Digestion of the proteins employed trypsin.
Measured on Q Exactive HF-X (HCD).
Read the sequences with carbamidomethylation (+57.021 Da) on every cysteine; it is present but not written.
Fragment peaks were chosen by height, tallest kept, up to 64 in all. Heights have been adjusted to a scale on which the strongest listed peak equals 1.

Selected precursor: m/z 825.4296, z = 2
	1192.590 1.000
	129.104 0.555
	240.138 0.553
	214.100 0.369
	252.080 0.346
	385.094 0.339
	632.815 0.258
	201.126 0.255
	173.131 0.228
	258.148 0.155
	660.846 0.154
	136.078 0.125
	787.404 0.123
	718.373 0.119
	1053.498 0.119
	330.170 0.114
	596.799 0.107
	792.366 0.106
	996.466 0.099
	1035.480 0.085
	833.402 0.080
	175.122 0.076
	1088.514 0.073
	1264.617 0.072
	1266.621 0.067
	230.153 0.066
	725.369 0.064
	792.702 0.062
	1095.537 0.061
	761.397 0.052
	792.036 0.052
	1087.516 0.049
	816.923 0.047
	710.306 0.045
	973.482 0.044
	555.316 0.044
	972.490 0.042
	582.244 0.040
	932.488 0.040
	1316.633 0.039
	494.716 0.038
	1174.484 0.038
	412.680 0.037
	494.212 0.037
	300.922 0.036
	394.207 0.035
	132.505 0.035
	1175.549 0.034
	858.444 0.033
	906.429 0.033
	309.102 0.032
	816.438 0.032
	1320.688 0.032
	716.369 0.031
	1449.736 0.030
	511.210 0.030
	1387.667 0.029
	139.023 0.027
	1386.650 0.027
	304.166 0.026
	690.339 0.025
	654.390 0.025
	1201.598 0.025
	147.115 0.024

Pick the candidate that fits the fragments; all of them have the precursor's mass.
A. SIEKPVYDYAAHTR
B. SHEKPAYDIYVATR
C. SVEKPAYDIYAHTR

Answer: A
How many b and y ions match? 15 for A, 1 for B and 1 for C.

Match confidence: 0.99
Peaks accounted for:
175.122: y1
718.373: y6
833.402: y7
996.466: y8
1192.590: y10
596.799: y10++
1320.688: y11
660.846: y11++
1449.736: y12
725.369: y12++
201.126: b2
330.170: b3
555.316: b5
654.390: b6
932.488: b8
716.369: y12-H2O++
173.131: a2
136.078: Y immonium